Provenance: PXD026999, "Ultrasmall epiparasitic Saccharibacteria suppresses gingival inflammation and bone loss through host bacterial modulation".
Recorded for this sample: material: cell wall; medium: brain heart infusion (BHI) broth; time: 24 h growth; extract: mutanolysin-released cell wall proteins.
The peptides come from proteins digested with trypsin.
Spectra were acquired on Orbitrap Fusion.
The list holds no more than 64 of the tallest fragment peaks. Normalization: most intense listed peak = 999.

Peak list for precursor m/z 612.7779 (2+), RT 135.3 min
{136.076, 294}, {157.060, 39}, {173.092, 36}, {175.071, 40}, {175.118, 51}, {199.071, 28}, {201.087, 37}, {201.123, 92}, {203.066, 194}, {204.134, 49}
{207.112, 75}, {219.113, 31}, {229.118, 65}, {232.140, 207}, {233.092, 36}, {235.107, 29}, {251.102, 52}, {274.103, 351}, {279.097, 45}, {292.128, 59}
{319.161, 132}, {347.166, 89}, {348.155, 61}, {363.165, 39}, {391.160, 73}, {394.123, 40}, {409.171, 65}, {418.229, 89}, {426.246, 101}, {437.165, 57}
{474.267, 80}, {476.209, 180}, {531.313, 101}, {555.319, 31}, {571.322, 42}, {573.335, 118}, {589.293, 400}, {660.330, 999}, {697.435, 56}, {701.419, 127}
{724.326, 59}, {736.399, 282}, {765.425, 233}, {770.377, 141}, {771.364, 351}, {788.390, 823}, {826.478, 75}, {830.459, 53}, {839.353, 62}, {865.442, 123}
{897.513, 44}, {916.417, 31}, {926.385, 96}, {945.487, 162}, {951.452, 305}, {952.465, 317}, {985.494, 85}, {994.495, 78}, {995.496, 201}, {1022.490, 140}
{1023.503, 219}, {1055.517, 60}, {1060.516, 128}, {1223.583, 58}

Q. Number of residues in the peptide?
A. It has 11 residues.

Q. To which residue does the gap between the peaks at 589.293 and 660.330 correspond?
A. The gap equals 71.037 and corresponds to alanine (A), which has a residue mass of 71.037.

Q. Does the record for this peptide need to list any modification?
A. No modifications to list.

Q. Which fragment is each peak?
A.
- y6, 660.33
- y7, 788.39
- y5, 589.29
- b3, 274.10
- y7-NH3, 771.36
- y8, 951.45
- immonium Y, 136.08
- y2, 232.14
- b2, 203.07
- y4, 476.21
- y7-H2O, 770.38
- y9, 1022.49
- y3, 347.17
- int. AY-CO, 207.11
- a4, 409.17
- int. YQ, 292.13
- b4, 437.17
- y1, 175.12
- a2, 175.07
- int. AYQ, 363.17
- int. AY, 235.11

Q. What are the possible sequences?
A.
1) SDAYQALEDGR	confident, 99%

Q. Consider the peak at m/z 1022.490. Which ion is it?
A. m/z 1022.490: y9, the last 9 residues (AYQALEDGR), charge 1+.

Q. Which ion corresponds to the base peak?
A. m/z 660.330 = y6; the last 6 residues (ALEDGR), charge 1+.

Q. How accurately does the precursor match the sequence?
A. Using the theoretical m/z of 612.7782, one obtains an error of -0.5 ppm.